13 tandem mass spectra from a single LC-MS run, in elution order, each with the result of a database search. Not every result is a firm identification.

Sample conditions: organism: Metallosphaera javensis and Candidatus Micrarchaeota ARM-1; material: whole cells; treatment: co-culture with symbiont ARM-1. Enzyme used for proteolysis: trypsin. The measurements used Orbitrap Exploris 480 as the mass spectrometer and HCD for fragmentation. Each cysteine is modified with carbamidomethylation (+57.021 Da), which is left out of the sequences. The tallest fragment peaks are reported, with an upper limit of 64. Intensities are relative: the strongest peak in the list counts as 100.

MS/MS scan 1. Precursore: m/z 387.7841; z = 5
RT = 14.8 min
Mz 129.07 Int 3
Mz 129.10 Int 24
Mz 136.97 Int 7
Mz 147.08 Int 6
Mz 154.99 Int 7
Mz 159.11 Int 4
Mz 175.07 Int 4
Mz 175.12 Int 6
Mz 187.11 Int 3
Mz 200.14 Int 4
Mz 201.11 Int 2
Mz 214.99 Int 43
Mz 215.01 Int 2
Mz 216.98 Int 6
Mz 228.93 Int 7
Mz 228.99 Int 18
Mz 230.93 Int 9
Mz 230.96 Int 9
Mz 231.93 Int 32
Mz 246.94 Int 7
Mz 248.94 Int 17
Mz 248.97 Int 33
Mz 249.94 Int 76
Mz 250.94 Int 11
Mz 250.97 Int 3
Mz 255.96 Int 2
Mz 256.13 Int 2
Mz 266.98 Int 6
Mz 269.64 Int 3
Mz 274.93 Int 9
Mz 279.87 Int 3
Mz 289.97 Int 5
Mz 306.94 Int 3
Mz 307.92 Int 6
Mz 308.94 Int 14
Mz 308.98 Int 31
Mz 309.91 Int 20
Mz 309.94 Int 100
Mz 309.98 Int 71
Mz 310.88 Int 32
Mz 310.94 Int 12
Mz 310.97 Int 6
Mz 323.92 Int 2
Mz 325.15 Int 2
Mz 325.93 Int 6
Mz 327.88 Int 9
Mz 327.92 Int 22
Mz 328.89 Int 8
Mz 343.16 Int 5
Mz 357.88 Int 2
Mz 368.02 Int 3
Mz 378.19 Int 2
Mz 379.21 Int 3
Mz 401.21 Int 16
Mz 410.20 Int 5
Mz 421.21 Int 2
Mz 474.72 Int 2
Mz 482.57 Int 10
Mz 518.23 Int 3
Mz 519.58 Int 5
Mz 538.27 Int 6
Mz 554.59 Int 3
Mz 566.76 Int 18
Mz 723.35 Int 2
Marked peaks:
  175.12 y1 +R
  401.21 y3 +PE
  201.11 y3 2+
  538.27 y4 +H
  269.64 y4 2+
  410.20 y7 2+ +GSH
  474.72 y8 2+ +E
  518.23 y9 2+ +S
  566.76 y10 2+ +P
  723.35 y14 2+
  482.57 y14 3+
  554.59 y16 3+ +SE
  187.11 b2 +VS
  256.13 b3-H2O
  343.16 b4-H2O
  159.11 a2
Sequence: VSSSEGGAKPSEGSHHPER
Confidence in the match: 90%
Other possibilities: nothing close
Molecular formula: C78H123N27O31
Monoisotopic mass: 1933.8878 Da
Backbone bonds with an ion: 10 of 18

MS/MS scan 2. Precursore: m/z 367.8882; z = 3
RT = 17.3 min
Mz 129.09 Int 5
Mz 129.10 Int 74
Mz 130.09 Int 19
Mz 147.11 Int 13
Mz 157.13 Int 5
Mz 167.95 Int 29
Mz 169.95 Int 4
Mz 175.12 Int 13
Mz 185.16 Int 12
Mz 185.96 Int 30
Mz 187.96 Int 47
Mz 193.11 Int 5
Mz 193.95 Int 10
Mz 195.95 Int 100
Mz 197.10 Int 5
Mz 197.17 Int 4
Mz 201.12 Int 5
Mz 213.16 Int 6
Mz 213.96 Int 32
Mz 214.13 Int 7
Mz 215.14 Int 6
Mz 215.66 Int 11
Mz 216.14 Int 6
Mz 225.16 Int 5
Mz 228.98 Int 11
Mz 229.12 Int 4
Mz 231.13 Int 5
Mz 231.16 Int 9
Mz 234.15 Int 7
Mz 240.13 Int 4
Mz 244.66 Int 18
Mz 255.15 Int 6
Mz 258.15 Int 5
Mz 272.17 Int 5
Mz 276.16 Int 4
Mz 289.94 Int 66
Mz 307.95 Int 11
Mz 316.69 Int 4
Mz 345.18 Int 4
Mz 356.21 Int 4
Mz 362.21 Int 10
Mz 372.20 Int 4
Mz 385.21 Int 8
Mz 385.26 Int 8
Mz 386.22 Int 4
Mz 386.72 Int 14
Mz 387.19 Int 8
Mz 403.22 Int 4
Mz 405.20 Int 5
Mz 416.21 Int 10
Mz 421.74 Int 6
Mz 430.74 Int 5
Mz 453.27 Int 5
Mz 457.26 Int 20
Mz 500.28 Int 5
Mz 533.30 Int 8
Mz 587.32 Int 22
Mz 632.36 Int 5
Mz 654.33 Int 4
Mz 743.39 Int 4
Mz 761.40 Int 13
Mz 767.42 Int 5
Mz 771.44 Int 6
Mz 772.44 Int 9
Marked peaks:
  147.11 y1 +K
  276.16 y2 +E
  405.20 y3 +E
  533.30 y4 +K
  632.36 y5 +V
  316.69 y5 2+
  761.40 y6 +E
  430.74 y7 2+ +V
  129.10 y1-H2O
  130.09 y1-NH3
  258.15 y2-H2O
  387.19 y3-H2O
  743.39 y6-H2O
  372.20 y6-H2O 2+
  225.16 b2-NH3
  453.27 b4-NH3
  362.21 parent-NH3 3+
Sequence: KLVEVKEEK
Confidence in the match: 90%
Other possibilities: nothing close
Molecular formula: C49H88N12O16
Monoisotopic mass: 1100.6441 Da
Backbone bonds with an ion: 7 of 8

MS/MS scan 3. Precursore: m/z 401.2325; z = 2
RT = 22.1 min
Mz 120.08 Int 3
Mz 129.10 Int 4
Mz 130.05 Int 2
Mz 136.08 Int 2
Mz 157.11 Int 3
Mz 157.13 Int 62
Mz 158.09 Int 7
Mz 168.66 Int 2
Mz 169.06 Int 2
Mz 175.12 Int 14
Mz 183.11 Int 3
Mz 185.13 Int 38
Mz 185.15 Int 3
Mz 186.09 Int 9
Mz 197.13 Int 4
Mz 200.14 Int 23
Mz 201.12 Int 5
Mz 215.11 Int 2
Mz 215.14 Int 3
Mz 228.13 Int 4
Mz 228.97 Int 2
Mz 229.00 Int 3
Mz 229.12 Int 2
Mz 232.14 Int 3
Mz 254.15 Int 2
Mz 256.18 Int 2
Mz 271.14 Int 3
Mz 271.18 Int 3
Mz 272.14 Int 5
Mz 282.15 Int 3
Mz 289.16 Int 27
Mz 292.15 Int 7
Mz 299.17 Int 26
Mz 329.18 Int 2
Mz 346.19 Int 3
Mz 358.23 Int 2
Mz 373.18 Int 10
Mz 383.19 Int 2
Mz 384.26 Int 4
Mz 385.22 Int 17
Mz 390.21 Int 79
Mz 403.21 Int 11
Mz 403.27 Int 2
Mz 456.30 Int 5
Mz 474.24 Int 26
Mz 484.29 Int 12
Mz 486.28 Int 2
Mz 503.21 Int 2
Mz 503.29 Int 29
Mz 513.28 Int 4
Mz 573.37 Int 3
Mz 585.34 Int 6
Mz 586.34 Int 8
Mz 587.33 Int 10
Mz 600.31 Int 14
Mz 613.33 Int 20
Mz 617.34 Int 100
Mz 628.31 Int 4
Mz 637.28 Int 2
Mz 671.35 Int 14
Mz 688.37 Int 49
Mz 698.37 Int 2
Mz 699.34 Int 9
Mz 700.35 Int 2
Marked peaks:
  175.12 y1 +R
  232.14 y2 +G
  289.16 y3 +G
  390.21 y4 +T
  503.29 y5 +I
  617.34 y6 +N
  688.37 y7 +A
  185.13 b2 +LA
  299.17 b3 +N
  157.11 y1-H2O
  158.09 y1-NH3
  215.11 y2-NH3
  272.14 y3-NH3
  373.18 y4-NH3
  600.31 y6-NH3
  671.35 y7-NH3
  282.15 b3-NH3
  157.13 a2
  271.18 a3
  186.09 AN internal
  197.13 IT-H2O internal
  200.14 NI-CO internal
  215.14 IT internal
  228.13 NI internal
  329.18 NIT internal
Sequence: LANITGGR
Confidence in the match: 99%
Other possibilities: nothing close
Molecular formula: C33H60N12O11
Monoisotopic mass: 800.4505 Da
Backbone bonds with an ion: 7 of 7
Probable second peptide in the scan: RVEVEIANNR/3 at m/z 400.55, with b2 256.18, b3 385.22, y3 403.21, y4 474.24, b4 484.29, y5 587.33, b5 613.33

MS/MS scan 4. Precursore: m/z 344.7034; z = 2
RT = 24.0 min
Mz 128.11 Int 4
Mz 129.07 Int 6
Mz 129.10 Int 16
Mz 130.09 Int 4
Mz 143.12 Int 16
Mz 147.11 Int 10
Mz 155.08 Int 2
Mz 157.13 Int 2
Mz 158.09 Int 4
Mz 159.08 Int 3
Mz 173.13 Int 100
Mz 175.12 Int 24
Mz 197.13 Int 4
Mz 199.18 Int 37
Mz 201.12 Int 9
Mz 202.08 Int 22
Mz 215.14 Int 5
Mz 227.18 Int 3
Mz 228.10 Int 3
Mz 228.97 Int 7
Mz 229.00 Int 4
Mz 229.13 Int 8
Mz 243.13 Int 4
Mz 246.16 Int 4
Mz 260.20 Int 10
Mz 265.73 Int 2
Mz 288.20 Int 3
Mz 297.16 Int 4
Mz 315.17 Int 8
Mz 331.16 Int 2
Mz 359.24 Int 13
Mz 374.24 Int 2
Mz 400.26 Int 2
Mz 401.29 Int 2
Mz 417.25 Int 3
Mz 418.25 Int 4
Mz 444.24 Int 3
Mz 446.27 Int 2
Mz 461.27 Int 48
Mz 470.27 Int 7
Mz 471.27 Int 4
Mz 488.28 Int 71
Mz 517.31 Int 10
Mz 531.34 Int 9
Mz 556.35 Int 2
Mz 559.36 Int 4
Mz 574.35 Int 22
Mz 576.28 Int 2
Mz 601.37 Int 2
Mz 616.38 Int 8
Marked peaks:
  147.11 y1 +K
  260.20 y2 +I
  374.24 y3 +N
  601.37 y6 +AGV
  159.08 b2 +SA
  315.17 b4 +GV
  129.10 y1-H2O
  130.09 y1-NH3
  297.16 b4-H2O
Sequence: SAGVNIK
Confidence in the match: 80%
Other possibilities: nothing close

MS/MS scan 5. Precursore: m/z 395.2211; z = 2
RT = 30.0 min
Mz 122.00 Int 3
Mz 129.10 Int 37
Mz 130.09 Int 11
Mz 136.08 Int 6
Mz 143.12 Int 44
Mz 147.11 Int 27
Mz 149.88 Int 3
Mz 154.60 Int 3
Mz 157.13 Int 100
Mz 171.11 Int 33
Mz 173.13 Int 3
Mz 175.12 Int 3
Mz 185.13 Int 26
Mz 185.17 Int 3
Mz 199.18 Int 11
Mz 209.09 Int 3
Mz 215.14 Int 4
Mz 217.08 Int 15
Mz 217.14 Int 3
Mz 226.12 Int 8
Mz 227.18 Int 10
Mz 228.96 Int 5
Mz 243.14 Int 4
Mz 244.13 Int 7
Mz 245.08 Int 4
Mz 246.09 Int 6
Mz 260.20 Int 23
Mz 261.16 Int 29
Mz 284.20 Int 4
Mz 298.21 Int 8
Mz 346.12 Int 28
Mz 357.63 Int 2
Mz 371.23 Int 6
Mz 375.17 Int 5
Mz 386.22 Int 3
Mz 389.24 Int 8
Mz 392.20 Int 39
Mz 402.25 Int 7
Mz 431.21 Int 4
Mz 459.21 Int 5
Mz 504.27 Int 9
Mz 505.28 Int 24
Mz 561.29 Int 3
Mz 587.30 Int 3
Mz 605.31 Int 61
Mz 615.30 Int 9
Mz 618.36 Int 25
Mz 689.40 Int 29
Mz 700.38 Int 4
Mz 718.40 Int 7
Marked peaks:
  147.11 y1 +K
  260.20 y2 +L
  389.24 y3 +E
  504.27 y4 +D
  605.31 y5 +T
  718.40 y6 +I
  185.13 b2 +AI
  129.10 y1-H2O
  130.09 y1-NH3
  371.23 y3-H2O
  587.30 y5-H2O
  157.13 a2
  386.22 parent-H2O 2+
  346.12 TDE internal
  459.21 ITDE internal
Sequence: AITDELK
Confidence in the match: 98%
Other possibilities: nothing close
Molecular formula: C34H60N8O13
Monoisotopic mass: 788.4280 Da
Backbone bonds with an ion: 6 of 6

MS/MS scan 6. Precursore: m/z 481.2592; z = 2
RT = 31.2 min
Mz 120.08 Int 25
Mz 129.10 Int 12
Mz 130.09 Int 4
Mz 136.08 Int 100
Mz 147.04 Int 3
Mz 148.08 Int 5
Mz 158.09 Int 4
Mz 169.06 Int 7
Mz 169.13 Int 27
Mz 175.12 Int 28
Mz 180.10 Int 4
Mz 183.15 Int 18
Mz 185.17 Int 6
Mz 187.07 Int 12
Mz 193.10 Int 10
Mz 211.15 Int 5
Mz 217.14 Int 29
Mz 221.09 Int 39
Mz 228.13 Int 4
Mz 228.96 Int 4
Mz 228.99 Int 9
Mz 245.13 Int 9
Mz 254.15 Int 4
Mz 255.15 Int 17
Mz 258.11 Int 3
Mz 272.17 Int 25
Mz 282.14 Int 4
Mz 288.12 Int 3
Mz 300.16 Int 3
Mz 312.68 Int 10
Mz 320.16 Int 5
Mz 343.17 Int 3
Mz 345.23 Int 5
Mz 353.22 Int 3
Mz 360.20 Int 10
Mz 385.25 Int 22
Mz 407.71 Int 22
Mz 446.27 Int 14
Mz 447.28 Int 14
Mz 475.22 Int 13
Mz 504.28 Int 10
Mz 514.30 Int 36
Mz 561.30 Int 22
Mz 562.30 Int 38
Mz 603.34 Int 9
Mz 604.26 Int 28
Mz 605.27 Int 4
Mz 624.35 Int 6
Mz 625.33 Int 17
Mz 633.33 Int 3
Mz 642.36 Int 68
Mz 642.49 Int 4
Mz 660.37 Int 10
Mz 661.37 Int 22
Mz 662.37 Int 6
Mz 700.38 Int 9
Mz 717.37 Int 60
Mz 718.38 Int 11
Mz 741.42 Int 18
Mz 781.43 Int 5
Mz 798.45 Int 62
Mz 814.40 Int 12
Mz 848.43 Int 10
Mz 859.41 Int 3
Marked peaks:
  175.12 y1 +R
  272.17 y2 +P
  385.25 y3 +L
  514.30 y4 +E
  642.36 y5 +Q
  741.42 y6 +V
  798.45 y7 +G
  221.09 b2 +YG
  320.16 b3 +V
  158.09 y1-NH3
  255.15 y2-NH3
  624.35 y5-H2O
  625.33 y5-NH3
  312.68 y5-H2O 2+
  193.10 a2
  183.15 LP-CO internal
  211.15 LP internal
  228.13 VQ internal
  258.11 QE internal
  136.08 Y immonium
Sequence: YGVQELPR
Confidence in the match: 99%
Other possibilities: nothing close
Molecular formula: C43H68N12O13
Monoisotopic mass: 960.5029 Da
Backbone bonds with an ion: 7 of 7

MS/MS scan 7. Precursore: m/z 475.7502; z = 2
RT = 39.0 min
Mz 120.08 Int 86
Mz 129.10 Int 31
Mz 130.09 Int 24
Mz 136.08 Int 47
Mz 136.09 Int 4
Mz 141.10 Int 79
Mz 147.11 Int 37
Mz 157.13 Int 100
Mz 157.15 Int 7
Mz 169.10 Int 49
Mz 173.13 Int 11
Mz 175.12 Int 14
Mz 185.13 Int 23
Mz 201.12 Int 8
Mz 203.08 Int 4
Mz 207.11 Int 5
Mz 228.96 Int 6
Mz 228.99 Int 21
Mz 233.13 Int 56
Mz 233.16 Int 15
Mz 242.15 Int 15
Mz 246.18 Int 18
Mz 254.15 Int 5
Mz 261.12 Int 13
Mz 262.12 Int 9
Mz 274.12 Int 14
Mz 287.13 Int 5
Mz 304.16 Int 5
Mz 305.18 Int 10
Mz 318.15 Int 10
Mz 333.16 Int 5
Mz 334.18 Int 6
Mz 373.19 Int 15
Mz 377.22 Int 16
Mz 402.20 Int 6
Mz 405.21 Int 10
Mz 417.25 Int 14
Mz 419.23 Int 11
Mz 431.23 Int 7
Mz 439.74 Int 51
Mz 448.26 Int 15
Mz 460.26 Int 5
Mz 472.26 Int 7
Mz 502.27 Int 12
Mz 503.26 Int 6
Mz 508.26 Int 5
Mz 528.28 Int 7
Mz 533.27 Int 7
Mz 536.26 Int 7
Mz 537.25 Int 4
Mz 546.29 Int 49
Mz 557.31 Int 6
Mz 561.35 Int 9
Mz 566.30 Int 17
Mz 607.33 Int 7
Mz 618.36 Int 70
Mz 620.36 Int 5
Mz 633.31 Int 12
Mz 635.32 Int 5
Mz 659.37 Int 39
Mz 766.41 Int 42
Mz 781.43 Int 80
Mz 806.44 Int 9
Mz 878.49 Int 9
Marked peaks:
  175.12 y1 +R
  304.16 y2 +E
  417.25 y3 +I
  546.29 y4 +E
  659.37 y5 +I
  806.44 y6 +F
  405.21 b4
  287.13 y2-NH3
  528.28 y4-H2O
  274.12 b3-H2O
  377.22 a4
  120.08 F immonium
Sequence: GSFIEIER
Confidence in the match: 98%
Other possibilities: nothing close
Molecular formula: C42H67N11O14
Monoisotopic mass: 949.4869 Da
Backbone bonds with an ion: 6 of 7

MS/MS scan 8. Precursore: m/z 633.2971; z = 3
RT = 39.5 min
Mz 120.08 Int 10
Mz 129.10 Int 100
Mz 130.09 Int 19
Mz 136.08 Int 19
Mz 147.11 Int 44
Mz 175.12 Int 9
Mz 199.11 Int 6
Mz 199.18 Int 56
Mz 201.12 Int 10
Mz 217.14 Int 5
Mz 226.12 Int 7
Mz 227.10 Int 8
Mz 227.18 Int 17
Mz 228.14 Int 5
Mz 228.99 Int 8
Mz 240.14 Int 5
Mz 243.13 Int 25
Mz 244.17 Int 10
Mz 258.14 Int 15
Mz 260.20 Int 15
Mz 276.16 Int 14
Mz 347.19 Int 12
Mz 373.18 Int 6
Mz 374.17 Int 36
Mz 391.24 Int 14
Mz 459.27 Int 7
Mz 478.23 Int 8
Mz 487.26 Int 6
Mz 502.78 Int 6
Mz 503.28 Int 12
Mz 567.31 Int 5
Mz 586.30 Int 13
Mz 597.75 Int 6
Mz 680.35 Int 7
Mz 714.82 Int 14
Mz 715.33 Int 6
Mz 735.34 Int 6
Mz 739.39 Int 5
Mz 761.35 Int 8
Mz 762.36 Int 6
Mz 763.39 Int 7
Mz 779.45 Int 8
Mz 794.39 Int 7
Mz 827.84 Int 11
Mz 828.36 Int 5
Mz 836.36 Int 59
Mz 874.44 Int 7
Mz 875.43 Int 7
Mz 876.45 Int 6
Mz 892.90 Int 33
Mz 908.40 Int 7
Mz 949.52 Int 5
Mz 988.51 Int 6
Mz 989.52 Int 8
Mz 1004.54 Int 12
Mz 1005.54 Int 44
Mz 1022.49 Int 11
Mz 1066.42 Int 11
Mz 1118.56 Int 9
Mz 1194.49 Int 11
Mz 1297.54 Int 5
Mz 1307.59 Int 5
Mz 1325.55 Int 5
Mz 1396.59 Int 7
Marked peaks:
  147.11 y1 +K
  276.16 y2 +E
  347.19 y3 +A
  478.23 y4 +M
  735.34 y6 +EQ
  714.82 y11 2+
  836.36 y13 2+ +NE
  892.90 y14 2+ +L
  227.18 b2 +IL
  129.10 y1-H2O
  130.09 y1-NH3
  258.14 y2-H2O
  827.84 y13-NH3 2+
  739.39 b6-H2O
  199.18 a2
  136.08 Y immonium
Sequence: ILNEMRDQYEQMAEK
Confidence in the match: 99%
Other possibilities: nothing close
Molecular formula: C79H128N22O28S2
Monoisotopic mass: 1896.8710 Da
Backbone bonds with an ion: 8 of 14

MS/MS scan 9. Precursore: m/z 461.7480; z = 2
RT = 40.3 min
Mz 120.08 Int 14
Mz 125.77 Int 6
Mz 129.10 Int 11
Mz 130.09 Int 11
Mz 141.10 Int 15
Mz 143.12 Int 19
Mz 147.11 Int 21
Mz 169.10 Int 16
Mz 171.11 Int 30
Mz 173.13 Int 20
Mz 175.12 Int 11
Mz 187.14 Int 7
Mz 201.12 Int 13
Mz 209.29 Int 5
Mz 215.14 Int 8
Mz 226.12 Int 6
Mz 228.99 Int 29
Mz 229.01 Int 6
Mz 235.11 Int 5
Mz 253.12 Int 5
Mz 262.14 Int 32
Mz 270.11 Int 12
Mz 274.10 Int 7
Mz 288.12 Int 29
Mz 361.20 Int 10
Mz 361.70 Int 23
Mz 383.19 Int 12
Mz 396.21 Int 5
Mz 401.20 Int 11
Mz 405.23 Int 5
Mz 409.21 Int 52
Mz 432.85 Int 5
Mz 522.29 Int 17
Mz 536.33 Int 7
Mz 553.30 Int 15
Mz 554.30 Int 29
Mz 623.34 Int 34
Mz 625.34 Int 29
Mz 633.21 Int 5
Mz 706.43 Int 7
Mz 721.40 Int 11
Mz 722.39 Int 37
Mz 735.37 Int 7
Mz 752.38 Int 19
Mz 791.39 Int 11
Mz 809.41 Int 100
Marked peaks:
  147.11 y1 +K
  262.14 y2 +D
  409.21 y3 +F
  522.29 y4 +L
  623.34 y5 +T
  752.38 y6 +E
  809.41 y7 +G
  171.11 b2 +LG
  401.20 b4 +ET
  129.10 y1-H2O
  130.09 y1-NH3
  791.39 y7-H2O
  396.21 y7-H2O 2+
  383.19 b4-H2O
  143.12 a2
  187.14 TL-CO internal
  215.14 TL internal
  270.11 GET-H2O internal
  288.12 GET internal
  120.08 F immonium
Sequence: LGETLFDK
Confidence in the match: 99%
Other possibilities: nothing close
Molecular formula: C42H67N9O14
Monoisotopic mass: 921.4807 Da
Backbone bonds with an ion: 7 of 7

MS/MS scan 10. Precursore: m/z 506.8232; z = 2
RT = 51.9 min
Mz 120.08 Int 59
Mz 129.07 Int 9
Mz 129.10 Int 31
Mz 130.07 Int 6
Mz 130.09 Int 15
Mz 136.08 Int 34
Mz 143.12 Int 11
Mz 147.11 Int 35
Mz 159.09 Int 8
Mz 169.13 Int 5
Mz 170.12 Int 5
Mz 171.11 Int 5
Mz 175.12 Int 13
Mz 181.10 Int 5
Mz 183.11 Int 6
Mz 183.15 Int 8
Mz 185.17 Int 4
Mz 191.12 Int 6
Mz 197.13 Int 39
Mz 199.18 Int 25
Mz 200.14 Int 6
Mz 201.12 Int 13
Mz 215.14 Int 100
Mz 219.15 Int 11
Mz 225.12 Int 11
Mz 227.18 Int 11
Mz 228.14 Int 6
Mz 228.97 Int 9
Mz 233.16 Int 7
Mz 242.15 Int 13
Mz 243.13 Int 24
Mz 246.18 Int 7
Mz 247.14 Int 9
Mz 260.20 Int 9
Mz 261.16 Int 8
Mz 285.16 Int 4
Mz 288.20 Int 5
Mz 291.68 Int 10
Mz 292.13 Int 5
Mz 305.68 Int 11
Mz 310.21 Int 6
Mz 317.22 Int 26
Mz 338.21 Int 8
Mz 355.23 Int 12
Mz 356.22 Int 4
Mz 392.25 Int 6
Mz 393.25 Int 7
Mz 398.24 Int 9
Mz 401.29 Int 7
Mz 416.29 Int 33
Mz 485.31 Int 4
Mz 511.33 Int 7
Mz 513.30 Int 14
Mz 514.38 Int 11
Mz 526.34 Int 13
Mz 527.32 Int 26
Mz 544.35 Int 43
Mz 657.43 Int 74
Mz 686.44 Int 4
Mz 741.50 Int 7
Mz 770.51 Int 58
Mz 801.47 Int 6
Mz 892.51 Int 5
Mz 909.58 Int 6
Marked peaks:
  147.11 y1 +K
  260.20 y2 +L
  317.22 y3 +G
  416.29 y4 +V
  544.35 y5 +Q
  657.43 y6 +I
  770.51 y7 +I
  243.13 b2 +EI
  129.10 y1-H2O
  130.09 y1-NH3
  527.32 y5-NH3
  225.12 b2-H2O
  338.21 b3-H2O
  215.14 a2
  143.12 GL-CO internal
  171.11 GL internal
  199.18 II-CO internal
  200.14 QV-CO internal
  227.18 II internal
  228.14 QV internal
  242.15 IQ internal
  285.16 QVG internal
  355.23 IIQ internal
  398.24 IQVG internal
Sequence: EIIIQVGLK
Confidence in the match: 99%
Other possibilities: nothing close
Molecular formula: C47H85N11O13
Monoisotopic mass: 1011.6328 Da
Backbone bonds with an ion: 7 of 8

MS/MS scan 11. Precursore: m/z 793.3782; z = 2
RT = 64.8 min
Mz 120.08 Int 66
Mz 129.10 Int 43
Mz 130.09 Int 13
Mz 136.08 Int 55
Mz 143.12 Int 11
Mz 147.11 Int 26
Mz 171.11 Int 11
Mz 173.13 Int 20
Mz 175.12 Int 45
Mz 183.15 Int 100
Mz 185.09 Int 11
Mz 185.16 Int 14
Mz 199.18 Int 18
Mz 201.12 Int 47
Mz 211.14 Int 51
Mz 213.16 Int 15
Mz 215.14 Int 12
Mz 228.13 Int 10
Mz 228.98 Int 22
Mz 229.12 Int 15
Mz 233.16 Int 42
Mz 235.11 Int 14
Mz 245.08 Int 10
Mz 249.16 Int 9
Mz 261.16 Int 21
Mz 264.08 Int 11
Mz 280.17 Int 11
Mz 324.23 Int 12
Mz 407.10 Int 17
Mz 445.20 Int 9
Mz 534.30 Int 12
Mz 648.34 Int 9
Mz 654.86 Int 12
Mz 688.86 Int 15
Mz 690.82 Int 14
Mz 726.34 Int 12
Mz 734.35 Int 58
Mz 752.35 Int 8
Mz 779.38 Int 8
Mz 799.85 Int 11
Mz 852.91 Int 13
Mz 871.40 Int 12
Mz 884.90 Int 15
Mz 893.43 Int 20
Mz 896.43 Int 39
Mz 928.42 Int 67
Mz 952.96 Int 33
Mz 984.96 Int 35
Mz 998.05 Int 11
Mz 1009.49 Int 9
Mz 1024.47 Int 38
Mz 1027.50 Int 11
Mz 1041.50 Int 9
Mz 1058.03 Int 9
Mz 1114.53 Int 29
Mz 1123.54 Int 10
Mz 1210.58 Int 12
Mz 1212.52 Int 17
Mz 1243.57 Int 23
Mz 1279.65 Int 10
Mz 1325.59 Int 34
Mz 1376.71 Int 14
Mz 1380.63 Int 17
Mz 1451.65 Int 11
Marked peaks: -
Sequence: unassigned

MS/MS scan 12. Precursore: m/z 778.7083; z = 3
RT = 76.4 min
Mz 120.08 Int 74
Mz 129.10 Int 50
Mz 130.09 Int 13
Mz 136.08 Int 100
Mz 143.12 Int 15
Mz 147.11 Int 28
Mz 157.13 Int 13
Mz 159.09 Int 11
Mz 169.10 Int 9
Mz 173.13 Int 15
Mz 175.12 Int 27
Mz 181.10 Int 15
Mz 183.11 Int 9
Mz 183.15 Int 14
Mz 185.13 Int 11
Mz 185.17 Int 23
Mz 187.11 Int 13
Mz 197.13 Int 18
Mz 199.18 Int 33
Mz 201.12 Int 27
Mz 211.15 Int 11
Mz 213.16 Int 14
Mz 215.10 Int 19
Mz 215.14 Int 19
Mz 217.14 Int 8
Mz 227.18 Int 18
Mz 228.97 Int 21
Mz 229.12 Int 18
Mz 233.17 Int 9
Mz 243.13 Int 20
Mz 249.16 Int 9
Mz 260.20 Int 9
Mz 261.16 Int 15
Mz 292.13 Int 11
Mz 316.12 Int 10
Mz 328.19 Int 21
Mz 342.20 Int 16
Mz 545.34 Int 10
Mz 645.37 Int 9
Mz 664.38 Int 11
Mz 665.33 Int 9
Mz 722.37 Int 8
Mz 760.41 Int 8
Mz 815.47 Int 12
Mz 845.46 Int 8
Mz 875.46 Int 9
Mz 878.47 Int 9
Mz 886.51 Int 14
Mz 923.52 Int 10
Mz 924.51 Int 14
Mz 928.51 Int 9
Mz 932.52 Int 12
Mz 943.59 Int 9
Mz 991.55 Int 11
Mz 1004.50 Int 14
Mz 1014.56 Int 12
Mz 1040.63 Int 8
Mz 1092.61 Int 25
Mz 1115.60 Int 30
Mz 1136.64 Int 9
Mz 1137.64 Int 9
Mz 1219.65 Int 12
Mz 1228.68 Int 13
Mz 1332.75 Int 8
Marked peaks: -
Sequence: no reliable match

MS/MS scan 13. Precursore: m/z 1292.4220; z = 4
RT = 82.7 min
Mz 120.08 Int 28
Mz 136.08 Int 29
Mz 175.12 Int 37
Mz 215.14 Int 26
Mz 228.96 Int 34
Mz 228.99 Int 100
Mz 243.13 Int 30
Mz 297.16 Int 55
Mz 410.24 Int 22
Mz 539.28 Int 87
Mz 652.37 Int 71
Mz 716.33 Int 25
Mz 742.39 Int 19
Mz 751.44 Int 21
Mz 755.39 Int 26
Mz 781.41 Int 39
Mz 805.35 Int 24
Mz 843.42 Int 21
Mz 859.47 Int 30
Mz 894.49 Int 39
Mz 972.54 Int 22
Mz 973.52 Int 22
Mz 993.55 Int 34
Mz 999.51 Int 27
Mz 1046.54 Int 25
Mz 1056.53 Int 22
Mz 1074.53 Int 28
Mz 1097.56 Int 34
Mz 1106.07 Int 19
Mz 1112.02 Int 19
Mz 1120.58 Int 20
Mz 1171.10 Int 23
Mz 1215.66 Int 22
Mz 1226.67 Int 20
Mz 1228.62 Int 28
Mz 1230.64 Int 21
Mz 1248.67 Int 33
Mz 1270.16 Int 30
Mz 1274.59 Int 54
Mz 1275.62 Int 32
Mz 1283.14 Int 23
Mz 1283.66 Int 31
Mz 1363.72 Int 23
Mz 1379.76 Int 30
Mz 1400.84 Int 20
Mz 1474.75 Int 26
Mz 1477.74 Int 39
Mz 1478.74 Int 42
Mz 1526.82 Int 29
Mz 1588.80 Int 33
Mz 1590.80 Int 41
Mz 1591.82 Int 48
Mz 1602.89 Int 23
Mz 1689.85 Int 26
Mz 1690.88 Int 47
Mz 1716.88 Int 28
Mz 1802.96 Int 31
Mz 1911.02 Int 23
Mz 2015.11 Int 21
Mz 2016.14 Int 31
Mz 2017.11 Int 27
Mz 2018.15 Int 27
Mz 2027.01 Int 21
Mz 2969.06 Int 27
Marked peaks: -
Sequence: no reliable match